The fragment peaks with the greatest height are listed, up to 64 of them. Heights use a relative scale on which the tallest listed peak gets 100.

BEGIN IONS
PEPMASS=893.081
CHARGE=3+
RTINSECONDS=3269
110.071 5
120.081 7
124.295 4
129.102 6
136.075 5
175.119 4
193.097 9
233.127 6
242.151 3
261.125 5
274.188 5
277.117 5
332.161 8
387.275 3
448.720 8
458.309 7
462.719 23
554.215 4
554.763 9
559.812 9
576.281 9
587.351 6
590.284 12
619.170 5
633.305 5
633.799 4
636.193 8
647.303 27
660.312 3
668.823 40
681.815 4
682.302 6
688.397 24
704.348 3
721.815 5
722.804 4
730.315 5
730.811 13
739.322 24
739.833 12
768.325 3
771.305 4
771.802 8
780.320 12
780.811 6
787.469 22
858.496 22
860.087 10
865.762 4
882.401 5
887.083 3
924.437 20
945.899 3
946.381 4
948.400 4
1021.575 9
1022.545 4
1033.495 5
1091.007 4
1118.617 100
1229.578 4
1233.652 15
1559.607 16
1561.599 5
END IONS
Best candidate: GYFEDRRPSANC(triox)DPYAVTEAIVR
Assignment confidence: very likely, 90%
Close rivals: none
Mods: trioxidation on C12
Elemental formula: C114H173N33O40S
Calculated monoisotopic mass: 2676.2238 Da
Backbone bonds with an ion: 18 of 22
Stretches of unproven order: G1-E4, P8-S9
Peak annotations:
y1	175.119
y2	274.188
y3	387.275
y4	458.309
y5	587.351
y6	688.397
y7	787.469
y8	858.496
y9	1021.575
y10	1118.617
y10++	559.812
y11	1233.652
y18++	1033.495
y19++	1091.007
b6	768.325
b7	924.437
b7++	462.719
b9++	554.763
b10++	590.284
b11++	647.303
b12++	722.804
b13	1559.607
b13++	780.320
b16++	945.899
b13-H2O++	771.305
b13-NH3++	771.802
a2	193.097
prec-H2O+++	887.083
int(PY-CO)	233.127
int(PY)	261.125
int(FE)	277.117
int(PYA)	332.161
int(PSANC(triox)D)	636.193
Imm-F	120.081
Imm-Y	136.075

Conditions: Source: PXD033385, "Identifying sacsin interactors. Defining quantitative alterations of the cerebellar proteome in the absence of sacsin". Species in the dataset: Homo sapiens and Mus musculus. Experimental condition: strain: C57BL/6; material: cerebellum; genotype: Sacs knockout; extract: whole tissue lysate (8 M urea); method: Orbitrap Exploris 480. Proteins were cut into peptides with trypsin. How were the ions fragmented? By HCD.